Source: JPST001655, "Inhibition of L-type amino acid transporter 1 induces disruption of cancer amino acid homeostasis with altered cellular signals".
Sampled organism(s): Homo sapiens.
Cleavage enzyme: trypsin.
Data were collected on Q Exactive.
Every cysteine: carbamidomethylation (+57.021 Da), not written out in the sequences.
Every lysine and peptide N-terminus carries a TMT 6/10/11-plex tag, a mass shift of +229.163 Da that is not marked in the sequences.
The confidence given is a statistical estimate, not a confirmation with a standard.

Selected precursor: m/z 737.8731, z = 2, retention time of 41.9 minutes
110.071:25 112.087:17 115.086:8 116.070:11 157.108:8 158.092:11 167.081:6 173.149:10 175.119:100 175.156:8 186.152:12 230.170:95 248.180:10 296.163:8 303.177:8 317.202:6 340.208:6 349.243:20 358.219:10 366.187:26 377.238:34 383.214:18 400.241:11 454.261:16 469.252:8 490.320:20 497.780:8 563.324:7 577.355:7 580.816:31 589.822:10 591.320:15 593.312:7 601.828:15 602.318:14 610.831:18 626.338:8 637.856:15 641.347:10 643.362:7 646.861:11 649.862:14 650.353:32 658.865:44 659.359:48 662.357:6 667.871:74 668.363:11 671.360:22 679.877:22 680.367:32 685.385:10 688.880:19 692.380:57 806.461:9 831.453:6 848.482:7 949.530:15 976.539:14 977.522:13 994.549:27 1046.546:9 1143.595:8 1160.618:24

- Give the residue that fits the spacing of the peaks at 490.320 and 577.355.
  It works out to 87.035, which fits serine (S) (residue mass 87.032).

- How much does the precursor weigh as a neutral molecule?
  Computed: 1473.732 Da. Method: (m/z − 1.00728) × 2.

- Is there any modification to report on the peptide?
  Yes, it bears phosphorylation on S7.

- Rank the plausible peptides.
  FISDRES[Phospho]RR
Reliability: secure
Next best: n/a

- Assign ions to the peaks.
  112.087: imm(R-NH3), 157.108: y1-H2O, 158.092: y1-NH3, 175.119: y1, 230.170: cleaved tag, 349.243: a1, 377.238: b1, 400.241: y3-H3PO4, 490.320: b2, 577.355: b3, 601.828: b8-H3PO4(2+), 685.385: y5-H3PO4, 688.880: parent-H3PO4(2+), 692.380: b4, 831.453: b5-NH3, 848.482: b5, 949.530: a6, 977.522: b6, 1046.546: b7-H3PO4

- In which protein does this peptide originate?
  Sodium-coupled neutral amino acid symporter 1 (SLC38A1, Q9H2H9), residues 43 to 51.